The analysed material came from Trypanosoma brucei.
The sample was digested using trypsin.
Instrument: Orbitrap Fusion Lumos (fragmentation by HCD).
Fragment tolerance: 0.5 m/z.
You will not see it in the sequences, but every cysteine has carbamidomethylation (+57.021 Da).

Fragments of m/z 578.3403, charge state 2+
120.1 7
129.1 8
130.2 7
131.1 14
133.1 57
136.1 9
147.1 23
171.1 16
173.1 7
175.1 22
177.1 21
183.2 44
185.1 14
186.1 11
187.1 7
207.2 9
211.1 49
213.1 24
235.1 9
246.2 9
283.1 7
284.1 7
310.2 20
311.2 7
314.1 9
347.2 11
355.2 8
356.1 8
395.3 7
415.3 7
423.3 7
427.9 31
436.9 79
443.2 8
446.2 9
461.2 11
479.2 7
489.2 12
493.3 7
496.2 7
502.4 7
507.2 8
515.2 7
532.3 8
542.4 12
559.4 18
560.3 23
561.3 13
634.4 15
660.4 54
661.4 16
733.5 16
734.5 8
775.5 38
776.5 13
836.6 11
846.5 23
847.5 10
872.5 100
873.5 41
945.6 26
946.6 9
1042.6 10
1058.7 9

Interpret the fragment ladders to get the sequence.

The 2+ precursor at m/z 578.3403 corresponds to a neutral mass of 1154.666 Da.

y series, read from the C-terminus, beginning at water plus a proton (19.018):
y1 175.1: +156.1 = R
y? 502.4: +327.3 = a gap, not read here
y? 559.4: +57.0 = G
y? 660.4: +101.0 = T
y? 775.5: +115.1 = D
y? 872.5: +97.0 = P
y? 1042.6: +170.1 = a gap that fits A + V, or G + L/I (order open)
Difference between MH+ and the last y ion: 113.1 = L/I

The b-ion series, read from the N-terminus, with a start of 1.007 (one proton):
b2 171.1: +170.1 = a gap that fits A + V, or G + L/I (order open)
b3 284.1: +113.0 = L/I
b5 496.2: +212.1 = a gap that fits D + P, or L/I + V (order open)

Across the two ladders, b 171.1 to the complement of y 1042.6: 57.0 = G

Together the steps give LGLPDTG(327.3 Da)R, with each open stretch written as its mass. L is written for L/I.

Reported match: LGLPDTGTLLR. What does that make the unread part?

327.3 = TLL (calculated 327.216)
Calculated mass 1154.666 Da; observed 1154.666 Da.

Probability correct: 99%
Assignments:
mz,ion
175.1,y1
502.4,y4
559.4,y5
660.4,y6
775.5,y7
872.5,y8
436.9,y8^2+
493.3,y9^2+
1042.6,y10
171.1,b2
284.1,b3
496.2,b5
542.4,y5-NH3
427.9,y8-H2O^2+
479.2,b5-NH3
661.4,y6 isotope
776.5,y7 isotope
873.5,y8 isotope